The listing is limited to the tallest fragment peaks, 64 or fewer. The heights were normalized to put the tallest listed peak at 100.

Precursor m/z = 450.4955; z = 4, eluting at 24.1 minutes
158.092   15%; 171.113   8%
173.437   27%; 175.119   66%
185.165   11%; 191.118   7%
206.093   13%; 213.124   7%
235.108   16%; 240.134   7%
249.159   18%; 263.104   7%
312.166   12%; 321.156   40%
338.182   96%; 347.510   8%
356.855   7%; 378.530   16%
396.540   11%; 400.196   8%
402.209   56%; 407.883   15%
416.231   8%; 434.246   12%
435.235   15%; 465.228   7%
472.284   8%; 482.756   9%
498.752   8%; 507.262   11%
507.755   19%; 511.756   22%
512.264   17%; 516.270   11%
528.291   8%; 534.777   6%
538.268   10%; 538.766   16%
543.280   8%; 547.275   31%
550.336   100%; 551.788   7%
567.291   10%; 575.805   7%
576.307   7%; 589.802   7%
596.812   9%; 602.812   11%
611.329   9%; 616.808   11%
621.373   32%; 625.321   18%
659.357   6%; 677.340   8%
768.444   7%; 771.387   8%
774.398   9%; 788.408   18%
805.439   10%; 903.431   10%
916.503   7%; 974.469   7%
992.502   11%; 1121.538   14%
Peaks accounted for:
- 550.336: y4
- 338.182: y2
- 175.119: y1
- 321.156: y2-NH3
- 621.373: y5
- 507.755: b8-NH3++
- 625.321: b10++
- 788.408: b6
- 235.108: int DF-CO
- 158.092: y1-NH3
- 434.246: y3-NH3
- 507.262: b8-H2O++
- 516.270: b8++
- 616.808: b10-NH3++
- 400.196: int ENR
- 528.291: b4
- 771.387: b6-NH3
- 171.113: int AV
- 263.104: int DF
- 240.134: b2-H2O
- 589.802: b9++
- 768.444: y6
- 916.503: b7
First choice: KENRPYKDFAVLYR (prob. 0.99)
Molecular formula: C83H127N23O22
Monoisotopic mass: 1797.9526 Da
Precursor mass error: +0.2 ppm
Explained intensity: 51%
Backbone bonds with an ion: 8 of 13
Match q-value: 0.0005
Source protein: ATP-dependent DNA helicase PcrA (pcrA, Q18D66)
Residues: 341-354
Taxon: Clostridioides difficile
Observed mass: 1797.953 Da

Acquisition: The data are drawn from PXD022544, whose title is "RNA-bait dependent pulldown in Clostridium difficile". Source organism: Clostridioides difficile 630. Protein digestion was performed with trypsin. Peptides were fragmented with HCD and the spectra were recorded on Orbitrap Fusion.